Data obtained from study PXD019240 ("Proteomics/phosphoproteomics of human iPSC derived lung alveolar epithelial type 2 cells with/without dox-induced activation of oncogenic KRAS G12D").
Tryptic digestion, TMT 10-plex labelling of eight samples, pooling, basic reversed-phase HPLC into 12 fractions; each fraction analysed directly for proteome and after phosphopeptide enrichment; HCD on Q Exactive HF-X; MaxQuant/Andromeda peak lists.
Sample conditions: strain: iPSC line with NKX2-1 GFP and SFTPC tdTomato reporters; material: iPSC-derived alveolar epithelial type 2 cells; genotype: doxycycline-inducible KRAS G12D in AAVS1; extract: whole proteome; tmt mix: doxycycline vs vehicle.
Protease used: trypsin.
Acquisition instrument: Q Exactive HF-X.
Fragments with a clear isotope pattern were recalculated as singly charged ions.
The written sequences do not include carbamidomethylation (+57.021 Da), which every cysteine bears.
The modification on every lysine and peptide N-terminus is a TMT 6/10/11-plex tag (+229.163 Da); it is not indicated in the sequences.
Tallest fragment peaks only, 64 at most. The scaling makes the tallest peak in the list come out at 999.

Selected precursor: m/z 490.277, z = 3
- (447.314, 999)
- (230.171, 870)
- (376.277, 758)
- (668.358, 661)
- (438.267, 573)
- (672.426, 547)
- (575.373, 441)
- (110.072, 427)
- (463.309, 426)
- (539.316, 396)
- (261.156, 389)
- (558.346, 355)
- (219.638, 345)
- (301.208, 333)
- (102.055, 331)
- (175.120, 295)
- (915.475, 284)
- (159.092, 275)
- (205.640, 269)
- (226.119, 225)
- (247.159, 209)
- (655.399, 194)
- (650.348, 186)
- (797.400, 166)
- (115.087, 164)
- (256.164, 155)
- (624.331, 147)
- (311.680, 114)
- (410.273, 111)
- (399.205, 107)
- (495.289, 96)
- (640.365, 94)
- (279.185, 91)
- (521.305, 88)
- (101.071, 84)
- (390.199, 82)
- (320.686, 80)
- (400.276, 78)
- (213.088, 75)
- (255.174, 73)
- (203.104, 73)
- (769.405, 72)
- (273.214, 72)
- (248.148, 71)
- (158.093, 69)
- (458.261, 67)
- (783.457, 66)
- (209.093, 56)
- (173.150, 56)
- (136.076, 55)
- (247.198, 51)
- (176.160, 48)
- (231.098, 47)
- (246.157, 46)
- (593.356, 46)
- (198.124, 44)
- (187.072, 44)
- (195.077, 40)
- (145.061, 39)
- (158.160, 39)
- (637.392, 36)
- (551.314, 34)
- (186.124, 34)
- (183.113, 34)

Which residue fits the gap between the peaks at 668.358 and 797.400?
Here the gap is 129.042, a match for glutamate (E) with its residue mass of 129.043.

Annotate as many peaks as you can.
imm. Q	101.071
imm. E	102.055
imm. H	110.072
internal-PQ-CO	198.124
internal-TE-CO	203.104
internal-TE-H2O	213.088
b2^2+	219.638
internal-PQ	226.119
tag ion	230.171
internal-TE	231.098
b3-H2O^2+	261.156
a1	273.214
b1	301.208
y1	376.277
b5-H2O^2+	390.199
b5^2+	399.205
a2	410.273
b2	438.267
y2	447.314
b3-H2O	521.305
b3	539.316
y3-NH3	558.346
y3	575.373
a4	640.365
b4-H2O	650.348
y4-NH3	655.399
b4	668.358
y4	672.426
a5	769.405
y5-H2O	783.457
b5	797.400

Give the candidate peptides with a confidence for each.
{"AHTEEPQAK": "very strong"}

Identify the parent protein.
Zinc phosphodiesterase ELAC protein 2 (ELAC2, Q9BQ52), residues 813 to 821.

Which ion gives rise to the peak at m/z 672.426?
m/z 672.426 = y4; the last 4 residues (PQAK), charge 1+.

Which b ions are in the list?
b1, b2, b3, b4 and b5.